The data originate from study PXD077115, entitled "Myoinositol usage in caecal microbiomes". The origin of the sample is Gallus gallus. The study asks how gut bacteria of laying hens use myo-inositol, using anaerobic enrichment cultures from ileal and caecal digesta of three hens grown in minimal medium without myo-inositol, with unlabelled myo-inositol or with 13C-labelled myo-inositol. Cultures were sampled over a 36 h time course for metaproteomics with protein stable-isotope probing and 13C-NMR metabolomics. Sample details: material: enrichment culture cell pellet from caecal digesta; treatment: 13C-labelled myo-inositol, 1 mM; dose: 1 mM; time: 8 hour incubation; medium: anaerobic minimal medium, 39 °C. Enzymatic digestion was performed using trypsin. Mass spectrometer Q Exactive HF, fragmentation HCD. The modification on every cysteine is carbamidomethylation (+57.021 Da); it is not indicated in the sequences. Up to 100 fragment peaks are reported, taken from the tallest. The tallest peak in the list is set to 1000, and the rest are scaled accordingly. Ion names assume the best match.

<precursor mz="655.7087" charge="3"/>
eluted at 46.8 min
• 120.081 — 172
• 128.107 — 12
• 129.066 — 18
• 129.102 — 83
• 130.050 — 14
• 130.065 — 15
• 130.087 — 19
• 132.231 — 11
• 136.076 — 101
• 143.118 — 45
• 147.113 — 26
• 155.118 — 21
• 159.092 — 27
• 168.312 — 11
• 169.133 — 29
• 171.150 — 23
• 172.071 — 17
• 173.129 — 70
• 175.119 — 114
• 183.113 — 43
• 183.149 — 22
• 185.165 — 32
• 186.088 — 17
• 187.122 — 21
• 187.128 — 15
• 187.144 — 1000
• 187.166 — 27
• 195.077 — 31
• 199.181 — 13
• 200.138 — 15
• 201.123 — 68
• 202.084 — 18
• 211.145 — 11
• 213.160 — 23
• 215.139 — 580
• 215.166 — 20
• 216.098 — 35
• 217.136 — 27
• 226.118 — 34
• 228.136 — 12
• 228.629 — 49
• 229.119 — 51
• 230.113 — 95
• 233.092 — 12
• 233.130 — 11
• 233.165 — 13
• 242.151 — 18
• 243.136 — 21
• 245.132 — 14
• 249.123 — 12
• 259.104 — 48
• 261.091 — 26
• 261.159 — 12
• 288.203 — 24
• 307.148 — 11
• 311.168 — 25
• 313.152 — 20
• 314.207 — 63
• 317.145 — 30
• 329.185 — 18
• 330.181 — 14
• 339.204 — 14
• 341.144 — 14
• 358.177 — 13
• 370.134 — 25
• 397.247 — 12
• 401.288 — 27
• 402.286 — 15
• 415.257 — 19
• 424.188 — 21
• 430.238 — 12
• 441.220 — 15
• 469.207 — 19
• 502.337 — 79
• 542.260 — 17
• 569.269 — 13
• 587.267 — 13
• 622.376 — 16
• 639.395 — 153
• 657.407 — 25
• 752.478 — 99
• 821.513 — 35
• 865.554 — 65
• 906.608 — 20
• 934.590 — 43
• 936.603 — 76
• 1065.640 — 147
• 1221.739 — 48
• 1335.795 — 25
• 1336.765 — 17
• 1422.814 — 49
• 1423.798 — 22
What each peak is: 175.12: y_1, 288.20: y_2, 401.29: y_3, 502.34: y_4, 639.40: y_5, 752.48: y_6, 865.55: y_7, 936.60: y_8, 1065.64: y_9, 1221.74: y_11, 1335.80: y_12, 1422.81: y_13, 215.14: b_2, 314.21: b_3, 415.26: b_4, 622.38: y_5-17, 397.25: b_4-18, 187.14: a_2, 172.07: internal NG, 173.13: internal VT-28, 183.11: internal VT-18, 185.17: internal LV-28, 201.12: internal VT, 202.08: internal SN, 213.16: internal LV, 216.10: internal QS, 229.12: internal VE, 230.11: internal TQ, 259.10: internal SNG, 317.15: internal TQS, 329.19: internal VTQ
Putative peptide: TLVTQSNGVEALIHTILR (confidence 99%)
Modified residues: none | Formula: C86H149N25O27 | Theoretical neutral mass: 1964.1055 Da | Intensity explained: 68% | Bonds covered: 15 of 17 | Protein match: Junction plakoglobin (JUP, A0A8V0ZIZ1) | Species: Gallus gallus | Observed mass: 1964.104 Da | Stretches of unproven order: T1-L2, G8-V9